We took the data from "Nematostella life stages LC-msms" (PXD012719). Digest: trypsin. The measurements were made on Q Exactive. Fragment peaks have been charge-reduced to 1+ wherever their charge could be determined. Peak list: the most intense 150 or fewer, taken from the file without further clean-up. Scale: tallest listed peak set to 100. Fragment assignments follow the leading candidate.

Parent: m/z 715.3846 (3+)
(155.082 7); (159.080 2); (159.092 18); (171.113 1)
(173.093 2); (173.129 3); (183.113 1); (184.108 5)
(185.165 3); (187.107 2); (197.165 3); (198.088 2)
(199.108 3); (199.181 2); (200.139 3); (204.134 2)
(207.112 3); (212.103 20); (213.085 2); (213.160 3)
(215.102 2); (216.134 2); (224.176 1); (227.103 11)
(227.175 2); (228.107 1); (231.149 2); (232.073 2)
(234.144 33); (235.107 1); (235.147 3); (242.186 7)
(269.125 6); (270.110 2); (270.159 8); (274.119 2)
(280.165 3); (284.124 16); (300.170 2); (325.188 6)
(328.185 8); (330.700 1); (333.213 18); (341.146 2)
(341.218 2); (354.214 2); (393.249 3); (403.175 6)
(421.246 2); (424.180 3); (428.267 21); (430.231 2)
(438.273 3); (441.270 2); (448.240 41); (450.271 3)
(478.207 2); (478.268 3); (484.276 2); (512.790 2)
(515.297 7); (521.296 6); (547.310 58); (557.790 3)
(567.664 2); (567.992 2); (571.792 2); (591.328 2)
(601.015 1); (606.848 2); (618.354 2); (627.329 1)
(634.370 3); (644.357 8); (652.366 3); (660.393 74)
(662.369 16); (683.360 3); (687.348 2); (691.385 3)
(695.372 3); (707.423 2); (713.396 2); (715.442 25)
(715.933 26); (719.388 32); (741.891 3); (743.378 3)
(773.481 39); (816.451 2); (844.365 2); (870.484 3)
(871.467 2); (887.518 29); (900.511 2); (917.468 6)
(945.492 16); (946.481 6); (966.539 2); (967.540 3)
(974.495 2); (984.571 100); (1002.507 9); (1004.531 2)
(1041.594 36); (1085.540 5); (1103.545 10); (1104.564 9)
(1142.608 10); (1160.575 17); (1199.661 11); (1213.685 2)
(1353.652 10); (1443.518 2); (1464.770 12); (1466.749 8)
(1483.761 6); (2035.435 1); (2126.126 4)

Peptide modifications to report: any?
No, none.

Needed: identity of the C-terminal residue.
Lysine (K)

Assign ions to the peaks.
y9: 984.571
y6: 660.393
y5: 547.310
y4: 448.240
y7: 773.481
y10: 1041.594
y2: 234.144
b6: 719.388
y8: 887.518
b3: 428.267
PN internal: 212.103
y3: 333.213
W immonium: 159.092
b11: 1160.575
GPE internal: 284.124
b8: 945.492
b5: 662.369
y15-H2O: 1464.770
PE internal: 227.103
y12: 1199.661
b13-H2O: 1353.652
b10: 1103.545
b9: 1002.507
b14-H2O: 1466.749
LVD internal: 328.185
b5-H2O: 644.357
b2: 242.186
b4: 515.297
GP internal: 155.082
GPN internal: 269.125
PNL internal: 325.188
y10 2+: 521.296
PN-CO internal: 184.108
b10-H2O: 1085.540
a5: 634.370
PNLL internal: 438.273
LV internal: 213.160
PNLLVD internal: 652.366
y2 isotope: 235.147
PE-CO internal: 199.108
LV-CO internal: 185.165
y9-NH3: 967.540
y8-NH3: 870.484
SF-CO internal: 207.112
y15 2+: 741.891
GPEG internal: 341.146
VS internal: 187.107
LLVD internal: 441.270
y9-NH3 2+: 484.276
y4-H2O: 430.231
NLL internal: 341.218
y10-NH3 2+: 512.790
WS internal: 274.119
LL internal: 227.175
IW internal: 300.170
VD internal: 215.102
y12-H2O 2+: 591.328
WSFG internal: 478.207
LL-CO internal: 199.181
b11-H2O 2+: 571.792
y2-H2O: 216.134
b2-H2O: 224.176
PE internal isotope: 228.107
SF internal: 235.107
y6 2+: 330.700

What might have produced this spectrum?
KIWSFGPEGTGPNLLVDVSK
Estimated probability: 99%

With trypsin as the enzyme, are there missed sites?
1, C-terminal to K1.

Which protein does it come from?
Tr-type G domain-containing protein (NEMVEDRAFT_v1g162182, A7RSB9), residues 621 to 640 (shared; other genes: 1).